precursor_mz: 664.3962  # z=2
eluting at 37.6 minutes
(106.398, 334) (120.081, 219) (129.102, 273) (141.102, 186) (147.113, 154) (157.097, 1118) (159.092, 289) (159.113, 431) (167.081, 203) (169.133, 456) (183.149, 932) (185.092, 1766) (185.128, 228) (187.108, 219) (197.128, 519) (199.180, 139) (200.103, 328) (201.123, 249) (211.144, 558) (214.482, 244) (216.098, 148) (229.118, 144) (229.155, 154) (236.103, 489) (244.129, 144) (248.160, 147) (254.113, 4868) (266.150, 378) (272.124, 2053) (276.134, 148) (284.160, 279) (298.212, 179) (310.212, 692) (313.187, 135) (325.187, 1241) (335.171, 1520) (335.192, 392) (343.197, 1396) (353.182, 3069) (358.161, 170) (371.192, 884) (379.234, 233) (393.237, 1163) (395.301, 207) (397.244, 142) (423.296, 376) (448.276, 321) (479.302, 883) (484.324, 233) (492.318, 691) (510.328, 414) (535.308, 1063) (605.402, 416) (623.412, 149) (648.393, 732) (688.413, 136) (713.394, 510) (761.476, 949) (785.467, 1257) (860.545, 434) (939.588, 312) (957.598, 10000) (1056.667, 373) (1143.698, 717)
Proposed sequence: SPSVPVLISISTK
Probability correct: 0.99
Competing matches: none found
Mods: none; Molecular formula: C60H106N14O19; Calculated monoisotopic mass: 1326.7759 Da; Backbone bonds with an ion: 11 of 12; Observed mass: 1326.778 Da; Stretches of unproven order: S1-P2
Fragment ions:
(106.398, 334) [none] (120.081, 219) [none] (129.102, 273) [y1-H2O] (141.102, 186) [none] (147.113, 154) [y1] (157.097, 1118) [a2] (159.092, 289) [none] (159.113, 431) [internal-SV-CO] (167.081, 203) [b2-H2O] (169.133, 456) [internal-VP-CO] (183.149, 932) [none] (185.092, 1766) [b2] (185.128, 228) [none] (187.108, 219) [internal-SV] (197.128, 519) [internal-VP] (199.180, 139) [none] (200.103, 328) [none] (201.123, 249) [internal-IS] (211.144, 558) [none] (214.482, 244) [none] (216.098, 148) [none] (229.118, 144) [none] (229.155, 154) [none] (236.103, 489) [none] (244.129, 144) [a3] (248.160, 147) [y2] (254.113, 4868) [b3-H2O] (266.150, 378) [internal-PSV-H2O] (272.124, 2053) [b3] (276.134, 148) [none] (284.160, 279) [internal-PSV] (298.212, 179) [none] (310.212, 692) [internal-PVL] (313.187, 135) [none] (325.187, 1241) [none] (335.171, 1520) [none] (335.192, 392) [y3] (343.197, 1396) [a4] (353.182, 3069) [b4-H2O] (358.161, 170) [none] (371.192, 884) [b4] (379.234, 233) [none] (393.237, 1163) [none] (395.301, 207) [none] (397.244, 142) [none] (423.296, 376) [internal-PVLI] (448.276, 321) [y4] (479.302, 883) [y9²⁺] (484.324, 233) [none] (492.318, 691) [none] (510.328, 414) [internal-PVLIS] (535.308, 1063) [y5] (605.402, 416) [none] (623.412, 149) [internal-PVLISI] (648.393, 732) [y6] (688.413, 136) [none] (713.394, 510) [none] (761.476, 949) [y7] (785.467, 1257) [none] (860.545, 434) [y8] (939.588, 312) [y9-H2O] (957.598, 10000) [y9] (1056.667, 373) [y10] (1143.698, 717) [y11]

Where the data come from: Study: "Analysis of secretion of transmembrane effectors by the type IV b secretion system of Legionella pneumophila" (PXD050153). Source organism: Legionella pneumophila. For digestion, trypsin was used. The fragmentation method was HCD, and the measurements were made on Q Exactive.